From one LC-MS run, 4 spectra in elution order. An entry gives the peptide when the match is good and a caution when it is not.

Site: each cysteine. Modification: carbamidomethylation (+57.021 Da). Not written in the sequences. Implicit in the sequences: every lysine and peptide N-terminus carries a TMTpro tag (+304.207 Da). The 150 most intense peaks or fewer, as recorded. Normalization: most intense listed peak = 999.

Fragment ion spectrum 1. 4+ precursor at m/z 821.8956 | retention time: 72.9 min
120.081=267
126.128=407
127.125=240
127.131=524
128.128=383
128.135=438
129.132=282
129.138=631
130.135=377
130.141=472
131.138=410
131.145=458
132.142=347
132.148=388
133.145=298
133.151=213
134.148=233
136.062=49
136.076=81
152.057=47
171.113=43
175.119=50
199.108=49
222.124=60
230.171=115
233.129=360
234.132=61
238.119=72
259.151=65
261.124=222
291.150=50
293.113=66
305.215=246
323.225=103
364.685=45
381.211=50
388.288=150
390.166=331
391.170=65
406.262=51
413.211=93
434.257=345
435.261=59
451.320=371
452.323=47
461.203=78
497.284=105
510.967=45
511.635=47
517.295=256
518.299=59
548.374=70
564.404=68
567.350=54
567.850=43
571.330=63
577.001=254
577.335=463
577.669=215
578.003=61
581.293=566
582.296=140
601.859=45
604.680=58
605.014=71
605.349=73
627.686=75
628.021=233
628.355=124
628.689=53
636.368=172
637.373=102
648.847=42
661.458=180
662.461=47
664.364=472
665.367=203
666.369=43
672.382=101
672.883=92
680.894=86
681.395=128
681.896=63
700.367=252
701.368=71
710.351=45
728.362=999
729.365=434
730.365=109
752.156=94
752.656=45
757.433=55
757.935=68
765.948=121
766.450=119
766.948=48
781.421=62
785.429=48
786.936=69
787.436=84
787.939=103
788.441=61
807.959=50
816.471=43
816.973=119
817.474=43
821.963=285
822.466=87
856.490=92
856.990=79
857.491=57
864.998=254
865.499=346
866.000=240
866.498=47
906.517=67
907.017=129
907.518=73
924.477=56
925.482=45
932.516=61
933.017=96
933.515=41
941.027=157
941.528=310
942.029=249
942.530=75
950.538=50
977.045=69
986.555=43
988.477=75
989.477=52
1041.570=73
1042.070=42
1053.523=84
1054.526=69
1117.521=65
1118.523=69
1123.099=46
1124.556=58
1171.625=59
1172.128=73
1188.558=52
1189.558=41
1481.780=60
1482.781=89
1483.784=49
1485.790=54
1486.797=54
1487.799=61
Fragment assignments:
* 451.32 = y1 +K
* 564.40 = y2 +I
* 661.46 = y3 +P
* 567.35 = y6++ +CRR
* 434.26 = b1 +E
* 581.29 = b2 +M[Oxidation]
* 728.36 = b3 +F
* 988.48 = b5 +PY
* 1117.52 = b6 +E
* 1188.56 = b7 +A
* 601.86 = y7-H3PO4++
* 680.89 = y9-H3PO4++
* 765.95 = y11-H3PO4++
* 816.47 = y12-H3PO4++
* 865.00 = y13-H3PO4++
* 517.30 = b2-CH4SO
* 664.36 = b3-CH4SO
* 710.35 = b3-H2O
* 924.48 = b5-CH4SO
* 1053.52 = b6-CH4SO
* 1124.56 = b7-CH4SO
* 406.26 = a1
* 700.37 = a3
* 390.17 = int(PYE)
* 461.20 = int(PYEA)
* 120.08 = imm. F
* 136.08 = imm. Y
* 305.22 = intact tag
* 126.13 = reporter
* 127.13 = reporter
* 127.13 = reporter
* 128.13 = reporter
* 128.14 = reporter
* 129.13 = reporter
* 129.14 = reporter
* 130.14 = reporter
* 130.14 = reporter
* 131.14 = reporter
* 131.15 = reporter
* 132.14 = reporter
* 132.15 = reporter
* 133.15 = reporter
* 133.15 = reporter
* 134.15 = reporter
* 391.17 = int(PYE) M+1
* 435.26 = b1 M+1
* 452.32 = y1 M+1
* 518.30 = b2-CH4SO M+1
* 567.85 = y6++ M+1
* 582.30 = b2 M+1
* 662.46 = y3 M+1
* 665.37 = b3-CH4SO M+1
* 666.37 = b3-CH4SO M+2
* 681.40 = y9-H3PO4++ M+1
* 681.90 = y9-H3PO4++ M+2
* 701.37 = a3 M+1
* 729.37 = b3 M+1
* 730.37 = b3 M+2
* 766.45 = y11-H3PO4++ M+1
* 766.95 = y11-H3PO4++ M+2
* 816.97 = y12-H3PO4++ M+1
* 817.47 = y12-H3PO4++ M+2
* 865.50 = y13-H3PO4++ M+1
* 866.00 = y13-H3PO4++ M+2
* 866.50 = y13-H3PO4++ M+3
* 925.48 = b5-CH4SO M+1
* 989.48 = b5 M+1
* 1054.53 = b6-CH4SO M+1
* 1118.52 = b6 M+1
* 1189.56 = b7 M+1
Putative peptide: EM[Oxidation]FPYEAST[Phospho]PTGISAS[Phospho]CRRPIK isolated at M+2 [0.70] or EM[Oxidation]FPYEAS[Phospho]TPTGISAS[Phospho]CRRPIK isolated at M+2 [0.20] or EM[Oxidation]FPYEAST[Phospho]PTGIS[Phospho]ASCRRPIK isolated at M+2 [0.05]
From protein: Lamina-associated polypeptide 2, isoforms beta/delta/epsilon/gamma (Tmpo, Q61029)

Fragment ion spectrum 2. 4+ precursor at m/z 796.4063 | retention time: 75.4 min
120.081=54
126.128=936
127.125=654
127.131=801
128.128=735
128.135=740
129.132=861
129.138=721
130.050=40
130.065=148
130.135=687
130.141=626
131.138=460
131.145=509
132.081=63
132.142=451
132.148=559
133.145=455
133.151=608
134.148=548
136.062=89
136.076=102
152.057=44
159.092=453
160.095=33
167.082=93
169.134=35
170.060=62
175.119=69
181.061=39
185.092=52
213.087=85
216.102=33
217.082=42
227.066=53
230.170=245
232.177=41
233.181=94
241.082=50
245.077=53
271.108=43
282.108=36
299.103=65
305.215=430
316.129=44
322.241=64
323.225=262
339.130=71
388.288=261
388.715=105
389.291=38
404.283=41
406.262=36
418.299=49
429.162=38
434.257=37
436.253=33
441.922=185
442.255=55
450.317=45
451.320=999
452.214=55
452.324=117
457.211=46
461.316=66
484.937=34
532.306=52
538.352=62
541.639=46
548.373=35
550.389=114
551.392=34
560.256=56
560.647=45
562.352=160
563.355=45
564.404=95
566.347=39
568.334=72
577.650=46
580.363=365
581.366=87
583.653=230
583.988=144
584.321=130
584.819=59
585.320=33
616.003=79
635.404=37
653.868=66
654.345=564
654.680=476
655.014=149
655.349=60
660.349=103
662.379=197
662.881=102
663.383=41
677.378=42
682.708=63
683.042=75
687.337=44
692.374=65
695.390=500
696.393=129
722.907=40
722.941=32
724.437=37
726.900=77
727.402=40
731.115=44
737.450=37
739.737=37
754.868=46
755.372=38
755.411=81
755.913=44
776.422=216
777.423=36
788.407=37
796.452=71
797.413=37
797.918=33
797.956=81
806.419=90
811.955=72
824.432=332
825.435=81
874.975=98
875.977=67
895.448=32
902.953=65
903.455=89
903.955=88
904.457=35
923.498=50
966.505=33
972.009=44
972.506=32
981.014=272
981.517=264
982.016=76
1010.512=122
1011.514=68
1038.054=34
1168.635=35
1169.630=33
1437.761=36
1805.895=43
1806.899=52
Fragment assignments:
* 451.32 = y1 +K
* 580.36 = y2 +E
* 695.39 = y3 +D
* 824.43 = y4 +E
* 1010.51 = y5 +W
* 461.32 = b1 +R
* 776.42 = b4 +AED
* 388.72 = b4++
* 662.38 = b6++ +KD
* 441.92 = b6+++
* 726.90 = b7++ +E
* 484.94 = b7+++
* 755.41 = b8++ +G
* 811.96 = b9++ +I
* 541.64 = b9+++
* 560.65 = b10+++ +G
* 562.35 = y2-H2O
* 677.38 = y3-H2O
* 806.42 = y4-H2O
* 653.87 = b6-NH3++
* 874.98 = b11-H3PO4++
* 923.50 = b12-H3PO4++
* 981.01 = b13-H3PO4++
* 185.09 = int(PD-CO)
* 213.09 = int(PD)
* 217.08 = int(ED-CO)
* 227.07 = int(ED-H2O)
* 245.08 = int(ED)
* 316.13 = int(WE)
* 159.09 = imm. W
* 305.22 = intact tag
* 126.13 = reporter
* 127.13 = reporter
* 127.13 = reporter
* 128.13 = reporter
* 128.14 = reporter
* 129.13 = reporter
* 129.14 = reporter
* 130.14 = reporter
* 130.14 = reporter
* 131.14 = reporter
* 131.15 = reporter
* 132.14 = reporter
* 132.15 = reporter
* 133.15 = reporter
* 133.15 = reporter
* 134.15 = reporter
* 160.10 = imm. W M+1
* 442.26 = b6+++ M+1
* 452.32 = y1 M+1
* 563.36 = y2-H2O M+1
* 581.37 = y2 M+1
* 662.88 = b6++ M+1
* 663.38 = b6++ M+2
* 696.39 = y3 M+1
* 727.40 = b7++ M+1
* 755.91 = b8++ M+1
* 777.42 = b4 M+1
* 825.44 = y4 M+1
* 981.52 = b13-H3PO4++ M+1
* 982.02 = b13-H3PO4++ M+2
* 1011.51 = y5 M+1
Putative peptide: RAEDKDEGIGS[Phospho]PDIWEDEK isolated at M+1 [0.99]
Modified residues: phosphorylation on S11
Bonds covered: 12 of 18
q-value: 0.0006
From protein: Activator protein 4 (Tfap4, Q9JIZ5)

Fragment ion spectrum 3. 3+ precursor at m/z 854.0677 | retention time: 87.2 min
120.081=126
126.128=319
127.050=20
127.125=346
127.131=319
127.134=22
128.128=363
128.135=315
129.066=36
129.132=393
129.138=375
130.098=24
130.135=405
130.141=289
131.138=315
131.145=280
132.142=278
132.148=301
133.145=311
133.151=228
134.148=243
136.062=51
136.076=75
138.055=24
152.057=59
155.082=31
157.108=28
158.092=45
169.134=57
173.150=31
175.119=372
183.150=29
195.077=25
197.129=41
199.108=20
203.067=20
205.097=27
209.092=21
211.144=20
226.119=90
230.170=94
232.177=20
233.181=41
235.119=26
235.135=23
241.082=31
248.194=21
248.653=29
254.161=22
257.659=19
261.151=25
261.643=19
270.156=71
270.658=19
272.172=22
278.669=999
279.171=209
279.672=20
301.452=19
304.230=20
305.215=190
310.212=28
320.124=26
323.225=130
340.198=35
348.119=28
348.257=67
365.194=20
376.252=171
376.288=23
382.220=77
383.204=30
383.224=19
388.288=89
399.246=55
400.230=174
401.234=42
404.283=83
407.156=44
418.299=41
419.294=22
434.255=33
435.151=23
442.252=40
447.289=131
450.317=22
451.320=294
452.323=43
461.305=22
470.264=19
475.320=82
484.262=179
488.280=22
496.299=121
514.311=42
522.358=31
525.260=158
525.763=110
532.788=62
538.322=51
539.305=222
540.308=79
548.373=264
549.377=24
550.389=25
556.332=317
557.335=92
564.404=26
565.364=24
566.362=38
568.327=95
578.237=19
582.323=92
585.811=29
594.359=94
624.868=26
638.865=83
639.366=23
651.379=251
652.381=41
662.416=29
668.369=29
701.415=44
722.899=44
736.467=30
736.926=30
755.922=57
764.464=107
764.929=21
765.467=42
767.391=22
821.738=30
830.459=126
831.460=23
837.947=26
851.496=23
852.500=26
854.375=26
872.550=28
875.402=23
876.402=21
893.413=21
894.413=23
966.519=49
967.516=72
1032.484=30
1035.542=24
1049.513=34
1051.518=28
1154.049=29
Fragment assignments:
* 175.12 = y1 +R
* 556.33 = y4 +PQR
* 278.67 = y4++
* 1049.51 = y9
* 525.26 = y9++
* 376.25 = b1 +A
* 447.29 = b2 +A
* 594.36 = b3 +F
* 651.38 = b4 +G
* 764.46 = b5 +I
* 851.50 = b6 +S
* 966.52 = b7 +D
* 157.11 = y1-H2O
* 158.09 = y1-NH3
* 442.25 = y3-NH3
* 538.32 = y4-H2O
* 539.31 = y4-NH3
* 270.16 = y4-NH3++
* 1032.48 = y9-NH3
* 1035.54 = b8-H3PO4
* 348.26 = a1
* 419.29 = a2
* 566.36 = a3
* 736.47 = a5
* 203.07 = int(SD)
* 205.10 = int(FG)
* 226.12 = int(PQ)
* 382.22 = int(PQR)
* 120.08 = imm. F
* 136.08 = imm. Y
* 305.22 = intact tag
* 126.13 = reporter
* 127.13 = reporter
* 127.13 = reporter
* 127.13 = reporter
* 128.13 = reporter
* 128.14 = reporter
* 129.13 = reporter
* 129.14 = reporter
* 130.14 = reporter
* 130.14 = reporter
* 131.14 = reporter
* 131.15 = reporter
* 132.14 = reporter
* 132.15 = reporter
* 133.15 = reporter
* 133.15 = reporter
* 134.15 = reporter
* 270.66 = y4-NH3++ M+1
* 279.17 = y4++ M+1
* 279.67 = y4++ M+2
* 383.22 = int(PQR) M+1
* 525.76 = y9++ M+1
* 540.31 = y4-NH3 M+1
* 557.34 = y4 M+1
* 652.38 = b4 M+1
* 765.47 = b5 M+1
* 852.50 = b6 M+1
* 967.52 = b7 M+1
Putative peptide: AAFGISDS[Phospho]YVDGSSFDPQRR isolated at M+1 [0.65] or AAFGISDSY[Phospho]VDGSSFDPQRR isolated at M+1 [0.30]
From protein: Serine/arginine repetitive matrix protein 2 (Srrm2, Q8BTI8)

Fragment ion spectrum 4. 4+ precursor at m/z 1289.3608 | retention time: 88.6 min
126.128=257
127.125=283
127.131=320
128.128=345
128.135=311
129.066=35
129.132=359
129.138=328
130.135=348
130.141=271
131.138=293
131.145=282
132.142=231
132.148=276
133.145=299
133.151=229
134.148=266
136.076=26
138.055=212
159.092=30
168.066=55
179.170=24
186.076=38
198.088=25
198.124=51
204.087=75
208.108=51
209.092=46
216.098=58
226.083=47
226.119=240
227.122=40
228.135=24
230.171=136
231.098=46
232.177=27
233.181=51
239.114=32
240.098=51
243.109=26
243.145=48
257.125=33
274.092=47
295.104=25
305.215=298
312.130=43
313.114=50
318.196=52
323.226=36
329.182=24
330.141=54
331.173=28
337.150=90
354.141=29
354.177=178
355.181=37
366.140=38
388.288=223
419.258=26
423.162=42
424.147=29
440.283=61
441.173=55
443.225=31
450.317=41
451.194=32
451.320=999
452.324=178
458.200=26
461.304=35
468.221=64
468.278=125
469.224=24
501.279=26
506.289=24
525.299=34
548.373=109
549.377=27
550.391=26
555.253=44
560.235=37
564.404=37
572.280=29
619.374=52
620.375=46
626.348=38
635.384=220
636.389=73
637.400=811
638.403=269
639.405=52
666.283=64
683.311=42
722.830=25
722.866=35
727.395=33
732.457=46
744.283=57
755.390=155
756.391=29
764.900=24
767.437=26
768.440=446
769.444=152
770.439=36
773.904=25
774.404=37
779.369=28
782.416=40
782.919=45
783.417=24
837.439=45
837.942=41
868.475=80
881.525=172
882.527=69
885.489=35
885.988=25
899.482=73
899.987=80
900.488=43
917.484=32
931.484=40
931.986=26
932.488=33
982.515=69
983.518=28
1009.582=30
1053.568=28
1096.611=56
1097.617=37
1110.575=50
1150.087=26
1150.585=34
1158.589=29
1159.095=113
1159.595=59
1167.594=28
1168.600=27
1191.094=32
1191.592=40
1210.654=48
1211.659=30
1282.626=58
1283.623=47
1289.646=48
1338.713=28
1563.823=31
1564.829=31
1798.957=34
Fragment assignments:
* 451.32 = y1 +K
* 637.40 = y2 +W
* 768.44 = y3 +M
* 881.53 = y4 +L
* 1009.58 = y5 +Q
* 1096.61 = y6 +S
* 1210.65 = y7 +N
* 1338.71 = y8 +Q
* 1563.82 = y10 +PQ
* 782.42 = y10++
* 468.28 = b1 +Y
* 525.30 = b2 +G
* 626.35 = b3 +T
* 755.39 = b4 +E
* 868.48 = b5 +L
* 982.52 = b6 +N
* 1110.58 = b7 +Q
* 1167.59 = b8 +G
* 1282.63 = b9 +D
* 931.48 = b11++ +M[Oxidation]K
* 773.90 = y10-NH3++
* 837.44 = y11-H2O++
* 440.28 = a1
* 727.40 = a4
* 198.09 = int(SQ-H2O)
* 198.12 = int(QP-CO)
* 216.10 = int(SQ)
* 226.12 = int(QP)
* 228.14 = int(LN)
* 231.10 = int(TE)
* 243.11 = int(NQ)
* 257.13 = int(QQ)
* 312.13 = int(QNS-H2O)
* 329.18 = int(SQL)
* 330.14 = int(QNS)
* 354.18 = int(QPQ)
* 443.23 = int(NSQL)
* 458.20 = int(QQNS)
* 468.22 = int(PQQN)
* 555.25 = int(PQQNS)
* 560.24 = int(PPSYD)
* 683.31 = int(PQQNSQ)
* 136.08 = imm. Y
* 159.09 = imm. W
* 305.22 = intact tag
* 126.13 = reporter
* 127.13 = reporter
* 127.13 = reporter
* 128.13 = reporter
* 128.14 = reporter
* 129.13 = reporter
* 129.14 = reporter
* 130.14 = reporter
* 130.14 = reporter
* 131.14 = reporter
* 131.15 = reporter
* 132.14 = reporter
* 132.15 = reporter
* 133.15 = reporter
* 133.15 = reporter
* 134.15 = reporter
* 227.12 = int(QP) M+1
* 355.18 = int(QPQ) M+1
* 452.32 = y1 M+1
* 469.22 = int(PQQN) M+1
* 638.40 = y2 M+1
* 639.41 = y2 M+2
* 756.39 = b4 M+1
* 769.44 = y3 M+1
* 774.40 = y10-NH3++ M+1
* 782.92 = y10++ M+1
* 783.42 = y10++ M+2
* 837.94 = y11-H2O++ M+1
* 882.53 = y4 M+1
* 931.99 = b11++ M+1
* 932.49 = b11++ M+2
* 983.52 = b6 M+1
* 1097.62 = y6 M+1
* 1168.60 = b8 M+1
* 1211.66 = y7 M+1
* 1283.62 = b9 M+1
* 1564.83 = y10 M+1
Putative peptide: YGTELNQGDM[Oxidation]KPPSYDS[Phospho]DEGNETEVQPQQNSQLMWK isolated at M+2 [0.35] or YGTELNQGDM[Oxidation]KPPS[Phospho]YDSDEGNETEVQPQQNSQLMWK isolated at M+2 [0.30] or YGTELNQGDM[Oxidation]KPPSYDSDEGNET[Phospho]EVQPQQNSQLMWK isolated at M+2 [0.25] or YGTELNQGDM[Oxidation]KPPSY[Phospho]DSDEGNETEVQPQQNSQLMWK isolated at M+2 [0.10]
From protein: Striatin (Strn, O55106)

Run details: organism=Mus musculus. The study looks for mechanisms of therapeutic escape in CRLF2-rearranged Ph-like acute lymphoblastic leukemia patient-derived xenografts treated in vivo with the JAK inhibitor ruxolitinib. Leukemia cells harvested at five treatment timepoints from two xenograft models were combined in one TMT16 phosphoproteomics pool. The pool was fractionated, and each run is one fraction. Sample conditions: run type: fraction series; material: leukemia cells from xenograft; health: CRLF2-rearranged Ph-like B-cell acute lymphoblastic leukemia; treatment: ruxolitinib in vivo; extract: TiO2 phosphopeptide enrichment; mixed channels: ruxolitinib 0, 3, 7, 28, 56 days in two xenograft models; fraction: 11. Peptides were generated by digestion with trypsin. For these measurements the instrument was Q Exactive HF and fragmentation was done by HCD.